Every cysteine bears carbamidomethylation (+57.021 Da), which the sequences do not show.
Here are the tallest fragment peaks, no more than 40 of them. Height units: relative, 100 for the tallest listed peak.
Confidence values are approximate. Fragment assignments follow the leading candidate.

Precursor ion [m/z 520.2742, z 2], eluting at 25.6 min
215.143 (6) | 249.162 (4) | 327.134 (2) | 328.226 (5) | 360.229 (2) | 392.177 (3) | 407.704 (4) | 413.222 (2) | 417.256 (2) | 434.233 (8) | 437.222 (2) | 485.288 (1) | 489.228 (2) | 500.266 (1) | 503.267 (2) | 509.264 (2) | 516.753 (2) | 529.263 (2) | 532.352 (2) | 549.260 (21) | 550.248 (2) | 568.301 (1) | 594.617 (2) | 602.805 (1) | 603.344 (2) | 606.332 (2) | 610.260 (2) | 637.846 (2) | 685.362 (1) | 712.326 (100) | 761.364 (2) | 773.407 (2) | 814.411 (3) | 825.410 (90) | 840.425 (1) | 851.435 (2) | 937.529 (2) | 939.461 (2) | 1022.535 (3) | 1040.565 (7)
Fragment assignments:
549.26 → y5
712.33 → y6 +Y
825.41 → y7 +I
215.14 → b2 +TL
328.23 → b3 +I
Rank 1: TLIYGDTTR (confidence 40%); else TLIYADTSR (confidence 20%)
The fragments do not clearly separate these candidates.
Precursor neutral mass: 1038.534 Da

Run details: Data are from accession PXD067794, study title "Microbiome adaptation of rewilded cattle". The biological material was derived from Bos taurus. Experimental condition: material: feces; setting: rewilded free-ranging herd, forest and coastal foraging; extract: microbial cell protein, in-gel tryptic digest. The proteins had been digested by trypsin. Analysis was carried out on timsTOF Pro.